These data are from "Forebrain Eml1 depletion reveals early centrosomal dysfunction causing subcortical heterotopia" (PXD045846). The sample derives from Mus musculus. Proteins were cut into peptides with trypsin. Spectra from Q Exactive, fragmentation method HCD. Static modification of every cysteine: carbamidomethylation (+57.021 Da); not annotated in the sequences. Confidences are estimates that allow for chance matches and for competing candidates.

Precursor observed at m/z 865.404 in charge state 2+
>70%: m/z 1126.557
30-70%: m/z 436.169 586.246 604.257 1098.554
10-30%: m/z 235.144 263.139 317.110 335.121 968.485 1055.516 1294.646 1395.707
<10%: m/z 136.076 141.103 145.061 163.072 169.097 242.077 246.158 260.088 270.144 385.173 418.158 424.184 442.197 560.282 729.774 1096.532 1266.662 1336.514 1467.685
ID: YVLTGRYDSAPATDGSG, high
Formula: C74H112N20O28 | Calculated mass: 1728.7955 Da | Explained intensity: 93% | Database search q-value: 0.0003 | Taxon: Streptomyces avidinii | Residues the ladder does not order: Y1-V2, L3-D8, P11-A12, D14-G15, S16-G17
Annotated peaks: 1126.557: b10, 604.257: y7, 1098.554: a10, 436.169: y5, 586.246: y7-H2O, 1294.646: b12, 235.144: a2, 968.485: b8, 263.139: b2, 1395.707: b13, 1055.516: b9, 317.110: y4-H2O, 335.121: y4, 385.173: int. PATD, 136.076: imm(Y), 1467.685: y15, 270.144: int. PAT, 442.197: int. PATDG, 242.077: int. DGS-H2O, 260.088: int. DGS, 169.097: int. AP, 418.158: y5-H2O, 163.072: y2, 145.061: y2-H2O, 141.103: int. AP-CO